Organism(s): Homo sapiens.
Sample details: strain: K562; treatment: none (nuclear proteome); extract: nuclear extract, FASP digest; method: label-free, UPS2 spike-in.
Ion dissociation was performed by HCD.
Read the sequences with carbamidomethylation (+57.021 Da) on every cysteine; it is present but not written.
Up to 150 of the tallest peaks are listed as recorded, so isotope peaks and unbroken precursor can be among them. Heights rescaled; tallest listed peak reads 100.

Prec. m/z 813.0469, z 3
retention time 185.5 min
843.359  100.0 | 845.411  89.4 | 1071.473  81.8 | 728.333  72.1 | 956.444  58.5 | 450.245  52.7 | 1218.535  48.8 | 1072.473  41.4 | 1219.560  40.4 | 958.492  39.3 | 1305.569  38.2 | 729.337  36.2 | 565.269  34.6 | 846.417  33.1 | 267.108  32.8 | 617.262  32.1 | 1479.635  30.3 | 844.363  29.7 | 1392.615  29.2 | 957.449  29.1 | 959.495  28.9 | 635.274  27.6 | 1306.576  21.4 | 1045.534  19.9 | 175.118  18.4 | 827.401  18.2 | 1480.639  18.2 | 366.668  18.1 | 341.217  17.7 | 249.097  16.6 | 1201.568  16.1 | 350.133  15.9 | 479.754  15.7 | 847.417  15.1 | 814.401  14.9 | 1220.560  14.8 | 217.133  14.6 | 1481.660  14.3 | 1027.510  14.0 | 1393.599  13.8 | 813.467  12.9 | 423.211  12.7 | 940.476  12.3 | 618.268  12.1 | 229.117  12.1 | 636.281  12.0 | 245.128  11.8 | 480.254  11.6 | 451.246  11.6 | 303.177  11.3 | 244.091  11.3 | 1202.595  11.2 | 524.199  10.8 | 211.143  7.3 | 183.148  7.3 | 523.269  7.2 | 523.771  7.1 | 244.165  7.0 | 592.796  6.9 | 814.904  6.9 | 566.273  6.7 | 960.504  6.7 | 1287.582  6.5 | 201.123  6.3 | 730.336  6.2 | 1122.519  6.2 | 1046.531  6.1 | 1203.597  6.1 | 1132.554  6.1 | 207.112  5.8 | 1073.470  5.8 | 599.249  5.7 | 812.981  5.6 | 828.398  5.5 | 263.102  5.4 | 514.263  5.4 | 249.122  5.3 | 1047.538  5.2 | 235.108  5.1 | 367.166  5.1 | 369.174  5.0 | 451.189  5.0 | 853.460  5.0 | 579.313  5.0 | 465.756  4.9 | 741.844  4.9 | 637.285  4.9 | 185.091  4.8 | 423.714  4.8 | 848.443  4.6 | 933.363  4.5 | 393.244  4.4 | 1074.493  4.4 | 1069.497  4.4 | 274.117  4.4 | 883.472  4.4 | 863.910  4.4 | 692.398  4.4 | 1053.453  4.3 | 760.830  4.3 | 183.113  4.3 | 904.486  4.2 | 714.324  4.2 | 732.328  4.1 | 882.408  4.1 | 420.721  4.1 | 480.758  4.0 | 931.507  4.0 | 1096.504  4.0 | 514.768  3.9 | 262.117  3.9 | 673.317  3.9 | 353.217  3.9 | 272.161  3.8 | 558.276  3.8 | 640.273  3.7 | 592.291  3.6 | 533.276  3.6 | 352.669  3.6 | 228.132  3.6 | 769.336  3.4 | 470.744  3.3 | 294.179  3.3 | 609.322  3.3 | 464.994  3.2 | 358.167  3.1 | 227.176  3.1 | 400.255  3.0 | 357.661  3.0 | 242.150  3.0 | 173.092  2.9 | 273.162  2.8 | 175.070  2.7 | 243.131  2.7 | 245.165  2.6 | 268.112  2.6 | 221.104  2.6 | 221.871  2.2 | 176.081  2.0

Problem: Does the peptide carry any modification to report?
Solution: No reportable modification.

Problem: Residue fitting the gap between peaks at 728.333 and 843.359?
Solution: It works out to 115.026, which fits aspartate (D) (residue mass 115.027).

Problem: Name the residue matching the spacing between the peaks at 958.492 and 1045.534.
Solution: The peaks are 87.042 apart, matching serine (S) with residue mass 87.032.

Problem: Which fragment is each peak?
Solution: 843.36 (y6), 845.41 (b8), 1071.47 (y8), 728.33 (y5), 956.44 (y7), 450.25 (y3), 1218.54 (y9), 1072.47 (y8 iso1), 958.49 (b9), 1305.57 (y10), 729.34 (y5 iso1), 565.27 (y4), 846.42 (b8 iso1), 267.11 (b2), 617.26 (b6-H2O), 1479.64 (y12), 844.36 (y6 iso1), 1392.62 (y11), 957.45 (y7 iso1), 959.50 (b9 iso1), 635.27 (b6), 1306.58 (y10 iso1), 1045.53 (b10), 175.12 (y1), 827.40 (b8-H2O), 1480.64 (y12 iso1), 366.67 (b7 2+), 249.10 (b2-H2O), 1201.57 (b12-H2O), 350.13 (int SFD), 479.75 (b9 2+), 847.42 (b8 iso2), 1027.51 (b10-H2O), 423.21 (b8 2+), 940.48 (b9-H2O), 618.27 (b6-H2O iso1), 229.12 (int DL), 636.28 (b6 iso1), 480.25 (b9 2+ iso1), 451.25 (y3 iso1), 303.18 (y2), 211.14 (int PL), 183.15 (int PL-CO), 523.27 (b10 2+), 523.77 (b10 2+ iso1), 566.27 (y4 iso1), 960.50 (b9 iso2), 201.12 (int LS), 730.34 (y5 iso2), 1046.53 (b10 iso1), 1132.55 (b11), 207.11 (int SF-CO), 1073.47 (y8 iso2), 828.40 (b8-H2O iso1), 263.10 (int FD), 514.26 (b10-H2O 2+), 1047.54 (b10 iso2), 235.11 (int SF), 367.17 (b7 2+ iso1), 369.17 (int PSPS), 451.19 (b4), 579.31 (int PSPSPL), 637.29 (b6 iso2), 185.09 (int PS), 423.71 (b8 2+ iso1), 1053.45 (y8-H2O), 183.11 (int LS-H2O), 714.32 (b7-H2O), 732.33 (b7), 480.76 (b9 2+ iso2), 514.77 (b10-H2O 2+ iso1), 470.74 (b9-H2O 2+), 227.18 (int LL), 357.66 (b7-H2O 2+), 175.07 (int SS), 268.11 (b2 iso1)

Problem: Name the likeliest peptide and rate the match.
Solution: EHPSPSPLLSSSFDLDYDFQR
Probability correct: 0.99
Next best: none found

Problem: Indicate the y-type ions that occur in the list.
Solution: y1, y2, y3, y4, y5, y6, y7, y8, y9, y10, y11 and y12.

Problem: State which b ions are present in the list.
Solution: b2, b4, b6, b7, b8, b9, b10 and b11.

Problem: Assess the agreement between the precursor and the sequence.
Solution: Theoretical m/z = 813.0484, thus error = -1.8 ppm.

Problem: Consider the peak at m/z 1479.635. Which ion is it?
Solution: m/z 1479.635, ion y12, the last 12 residues (SSSFDLDYDFQR), charge 1+.